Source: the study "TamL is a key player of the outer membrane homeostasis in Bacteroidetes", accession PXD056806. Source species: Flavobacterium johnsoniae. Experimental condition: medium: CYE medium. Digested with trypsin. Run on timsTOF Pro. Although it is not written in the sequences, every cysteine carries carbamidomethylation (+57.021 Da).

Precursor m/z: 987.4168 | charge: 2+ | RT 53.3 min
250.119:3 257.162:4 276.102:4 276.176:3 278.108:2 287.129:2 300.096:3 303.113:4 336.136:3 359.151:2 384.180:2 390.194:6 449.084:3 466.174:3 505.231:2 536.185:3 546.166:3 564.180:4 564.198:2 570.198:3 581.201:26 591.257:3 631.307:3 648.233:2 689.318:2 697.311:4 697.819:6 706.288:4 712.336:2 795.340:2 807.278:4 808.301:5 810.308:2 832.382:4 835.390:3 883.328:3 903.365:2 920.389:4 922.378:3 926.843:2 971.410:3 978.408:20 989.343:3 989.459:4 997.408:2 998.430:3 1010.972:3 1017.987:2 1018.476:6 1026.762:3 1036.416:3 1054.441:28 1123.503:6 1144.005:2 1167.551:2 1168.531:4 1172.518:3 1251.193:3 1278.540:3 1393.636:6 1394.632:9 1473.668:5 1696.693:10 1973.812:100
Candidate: YNGMDPEIGFGSSNDDQK, fairly confident
Modifications: none
Chemical formula: C82H120N22O33S
Calculated monoisotopic mass: 1972.8109 Da
Matched intensity: 68%
Backbone bonds with an ion: 9 of 17
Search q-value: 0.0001
Organism: Flavobacterium johnsoniae
Neutral mass: 1972.819 Da
Residues whose order the peaks leave open: Y1-N2, G3-M4, P6-E7, F10-S12, S13-N14, D16-K18
Peak assignments:
250.119 3 a2
257.162 4 unassigned
276.102 4 unassigned
276.176 3 unassigned
278.108 2 b2
287.129 2 unassigned
300.096 3 unassigned
303.113 4 internal-NGM
336.136 3 unassigned
359.151 2 unassigned
384.180 2 unassigned
390.194 6 y3
449.084 3 unassigned
466.174 3 b4
505.231 2 y4
536.185 3 unassigned
546.166 3 unassigned
564.180 4 b5-NH3
564.198 2 unassigned
570.198 3 unassigned
581.201 26 b5
591.257 3 unassigned
631.307 3 unassigned
648.233 2 unassigned
689.318 2 unassigned
697.311 4 y13^2+
697.819 6 y13^2+ isotope
706.288 4 y6
712.336 2 unassigned
795.340 2 unassigned
807.278 4 b7
808.301 5 unassigned
810.308 2 unassigned
832.382 4 unassigned
835.390 3 unassigned
883.328 3 unassigned
903.365 2 b8-NH3
920.389 4 b8
922.378 3 unassigned
926.843 2 unassigned
971.410 3 unassigned
978.408 20 precursor-H2O^2+
989.343 3 unassigned
989.459 4 unassigned
997.408 2 y9
998.430 3 unassigned
1010.972 3 unassigned
1017.987 2 unassigned
1018.476 6 unassigned
1026.762 3 unassigned
1036.416 3 y10-H2O
1054.441 28 y10
1123.503 6 unassigned
1144.005 2 unassigned
1167.551 2 unassigned
1168.531 4 unassigned
1172.518 3 unassigned
1251.193 3 unassigned
1278.540 3 y12-H2O
1393.636 6 y13
1394.632 9 y13 isotope
1473.668 5 unassigned
1696.693 10 y16
1973.812 100 precursor